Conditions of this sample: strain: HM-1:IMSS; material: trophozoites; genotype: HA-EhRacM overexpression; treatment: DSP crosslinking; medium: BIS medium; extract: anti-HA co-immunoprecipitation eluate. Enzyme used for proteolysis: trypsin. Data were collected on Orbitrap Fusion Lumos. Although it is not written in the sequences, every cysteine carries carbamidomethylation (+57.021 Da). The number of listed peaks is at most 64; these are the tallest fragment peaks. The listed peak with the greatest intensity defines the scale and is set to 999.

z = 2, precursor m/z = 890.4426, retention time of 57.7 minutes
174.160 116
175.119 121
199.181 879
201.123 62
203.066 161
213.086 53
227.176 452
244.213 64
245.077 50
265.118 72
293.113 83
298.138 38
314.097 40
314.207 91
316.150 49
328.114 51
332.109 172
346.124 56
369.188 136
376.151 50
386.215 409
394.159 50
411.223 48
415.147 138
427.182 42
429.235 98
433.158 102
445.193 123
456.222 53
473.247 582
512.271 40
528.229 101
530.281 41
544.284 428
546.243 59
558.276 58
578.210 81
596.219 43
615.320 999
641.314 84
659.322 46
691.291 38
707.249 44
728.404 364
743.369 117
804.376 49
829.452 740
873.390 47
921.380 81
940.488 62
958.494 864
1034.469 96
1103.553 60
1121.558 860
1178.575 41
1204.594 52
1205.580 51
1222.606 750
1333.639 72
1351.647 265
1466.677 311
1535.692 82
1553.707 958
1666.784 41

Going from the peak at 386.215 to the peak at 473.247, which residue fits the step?
The gap is 87.032, which matches serine (S), residue mass 87.032.

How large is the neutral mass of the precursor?
With 1.00728 as the proton mass, (m/z − 1.00728) × 2 = 1778.871 Da.

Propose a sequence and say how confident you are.
LLSDETYETIAASPNR
Confidence: 0.99
Close rivals: none in contention

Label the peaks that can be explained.
* 175.119 = y1
* 199.181 = a2
* 201.123 = int LS
* 203.066 = int SD
* 227.176 = b2
* 245.077 = int DE
* 265.118 = int TY
* 293.113 = int YE
* 298.138 = int LSD-H2O
* 314.097 = int SDE-H2O
* 314.207 = b3
* 316.150 = int LSD
* 328.114 = int DET-H2O
* 332.109 = int SDE
* 346.124 = int DET
* 369.188 = y3-NH3
* 376.151 = int ETY-H2O
* 386.215 = y3
* 394.159 = int ETY
* 411.223 = b4-H2O
* 429.235 = b4
* 433.158 = int SDET
* 445.193 = int LSDE
* 456.222 = y4-NH3
* 473.247 = y4
* 530.281 = a5
* 544.284 = y5
* 558.276 = b5
* 615.320 = y6
* 641.314 = b6-H2O
* 659.322 = b6
* 728.404 = y7
* 804.376 = b7-H2O
* 829.452 = y8
* 940.488 = y9-H2O
* 958.494 = y9
* 1034.469 = b9-H2O
* 1103.553 = y10-H2O
* 1121.558 = y10
* 1204.594 = y11-H2O
* 1205.580 = y11-NH3
* 1222.606 = y11
* 1333.639 = y12-H2O
* 1351.647 = y12
* 1466.677 = y13
* 1535.692 = y14-H2O
* 1553.707 = y14
* 1666.784 = y15

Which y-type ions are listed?
y1, y3, y4, y5, y6, y7, y8, y9, y10, y11, y12, y13, y14 and y15.

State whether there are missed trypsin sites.
No missed sites.

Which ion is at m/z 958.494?
What appears at m/z 958.494 is y9, namely the last 9 residues (ETIAASPNR), charge 1+.

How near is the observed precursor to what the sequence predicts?
m/z calculated: 890.4416. Resulting error: +1.1 ppm.